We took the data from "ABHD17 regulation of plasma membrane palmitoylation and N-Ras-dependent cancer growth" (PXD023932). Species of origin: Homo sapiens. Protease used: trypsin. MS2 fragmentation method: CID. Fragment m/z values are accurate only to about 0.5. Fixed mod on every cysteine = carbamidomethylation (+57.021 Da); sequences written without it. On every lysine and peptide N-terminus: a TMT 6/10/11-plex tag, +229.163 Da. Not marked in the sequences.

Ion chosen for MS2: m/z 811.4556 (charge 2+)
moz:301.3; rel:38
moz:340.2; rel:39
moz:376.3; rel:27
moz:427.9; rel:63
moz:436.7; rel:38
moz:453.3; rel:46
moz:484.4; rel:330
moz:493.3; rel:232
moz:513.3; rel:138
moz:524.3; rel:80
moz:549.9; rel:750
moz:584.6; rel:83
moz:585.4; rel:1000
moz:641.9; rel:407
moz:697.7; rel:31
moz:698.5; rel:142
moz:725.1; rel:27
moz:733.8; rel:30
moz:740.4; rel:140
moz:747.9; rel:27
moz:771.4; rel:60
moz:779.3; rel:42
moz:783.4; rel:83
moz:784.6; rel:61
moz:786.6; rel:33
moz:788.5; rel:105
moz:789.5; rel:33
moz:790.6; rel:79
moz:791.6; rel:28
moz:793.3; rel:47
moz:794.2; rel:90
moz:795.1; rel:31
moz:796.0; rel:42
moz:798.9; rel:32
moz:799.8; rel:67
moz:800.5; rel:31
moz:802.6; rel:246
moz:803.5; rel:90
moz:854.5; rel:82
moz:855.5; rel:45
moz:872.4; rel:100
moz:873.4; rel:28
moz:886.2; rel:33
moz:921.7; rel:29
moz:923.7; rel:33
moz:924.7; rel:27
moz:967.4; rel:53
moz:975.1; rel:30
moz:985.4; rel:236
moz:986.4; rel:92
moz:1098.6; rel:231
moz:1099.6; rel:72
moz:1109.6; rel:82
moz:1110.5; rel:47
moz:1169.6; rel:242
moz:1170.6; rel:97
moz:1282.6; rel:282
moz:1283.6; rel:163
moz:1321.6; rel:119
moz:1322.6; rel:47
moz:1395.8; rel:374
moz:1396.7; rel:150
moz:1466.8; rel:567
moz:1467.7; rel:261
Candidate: APDEETLIALLAH
ID confidence: 0.99
PTMs: only the fixed ones; Chemical formula: C70[13C]4H121N16[15N]O23; Monoisotopic mass: 1620.8926 Da; Precursor error: +2.5 ppm; Protein: Peptidyl-tRNA hydrolase 2, mitochondrial (PTRH2, Q9Y3E5); Residues: 120-132; Species: Homo sapiens; Measured neutral mass: 1620.897 Da; Specificity: one end was not made by the enzyme; Order taken from the database: P2-D3
Peak assignments: 301.3: b1, 340.2: y3, 453.3: y4, 513.3: b3, 524.3: y5, 771.4: b5, 802.6: prec-H2O²⁺, 854.5: b6-H2O, 855.5: b6-H2O M+1, 872.4: b6, 873.4: b6 M+1, 967.4: b7-H2O, 985.4: b7, 986.4: b7 M+1, 1098.6: b8, 1099.6: b8 M+1, 1109.6: y10, 1110.5: y10 M+1, 1169.6: b9, 1170.6: b9 M+1, 1282.6: b10, 1283.6: b10 M+1, 1321.6: y12, 1322.6: y12 M+1, 1395.8: b11, 1396.7: b11 M+1, 1466.8: b12, 1467.7: b12 M+1